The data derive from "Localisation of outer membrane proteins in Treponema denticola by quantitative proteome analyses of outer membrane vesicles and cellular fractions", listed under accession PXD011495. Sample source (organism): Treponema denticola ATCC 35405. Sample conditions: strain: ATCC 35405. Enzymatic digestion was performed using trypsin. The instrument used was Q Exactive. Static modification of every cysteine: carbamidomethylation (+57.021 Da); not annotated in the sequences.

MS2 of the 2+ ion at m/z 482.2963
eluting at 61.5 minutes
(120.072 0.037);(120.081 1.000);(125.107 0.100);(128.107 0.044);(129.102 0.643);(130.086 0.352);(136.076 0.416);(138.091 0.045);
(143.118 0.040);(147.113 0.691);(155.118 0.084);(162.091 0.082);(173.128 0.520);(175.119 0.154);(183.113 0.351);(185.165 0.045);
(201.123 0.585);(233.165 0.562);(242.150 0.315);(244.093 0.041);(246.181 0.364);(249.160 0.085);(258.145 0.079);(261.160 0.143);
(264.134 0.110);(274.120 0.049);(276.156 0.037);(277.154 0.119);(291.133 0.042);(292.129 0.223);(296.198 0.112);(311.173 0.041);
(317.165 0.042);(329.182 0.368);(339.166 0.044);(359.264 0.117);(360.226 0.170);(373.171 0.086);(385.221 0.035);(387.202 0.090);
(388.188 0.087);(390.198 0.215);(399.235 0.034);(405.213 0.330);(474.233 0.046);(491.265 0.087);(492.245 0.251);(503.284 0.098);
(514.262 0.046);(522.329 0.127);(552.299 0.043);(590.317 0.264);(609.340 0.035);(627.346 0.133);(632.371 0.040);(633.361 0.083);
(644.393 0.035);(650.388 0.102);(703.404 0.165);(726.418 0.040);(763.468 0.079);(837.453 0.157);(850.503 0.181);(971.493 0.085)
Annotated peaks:
* 147.113 = y1 +K
* 246.181 = y2 +V
* 359.264 = y3 +I
* 522.329 = y4 +Y
* 650.388 = y5 +Q
* 763.468 = y6 +I
* 850.503 = y7 +S
* 201.123 = b2 +LS
* 129.102 = y1-H2O
* 130.086 = y1-NH3
* 633.361 = y5-NH3
* 183.113 = b2-H2O
* 296.198 = b3-H2O
* 173.128 = a2
* 311.173 = internal SIQ-H2O
* 329.182 = internal SIQ
* 405.213 = internal IQY
* 492.245 = internal SIQY
* 136.076 = Imm-Y
ID: LSIQYIVK (confidence 0.99)
Mods: none
Elemental formula: C46H78N10O12
Bond coverage: 7 of 7
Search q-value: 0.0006
From protein: Beta-1,4-galactosyltransferase, putative (TDE_1430, Q73MS7)
Species: Treponema denticola
Observed mass: 962.578 Da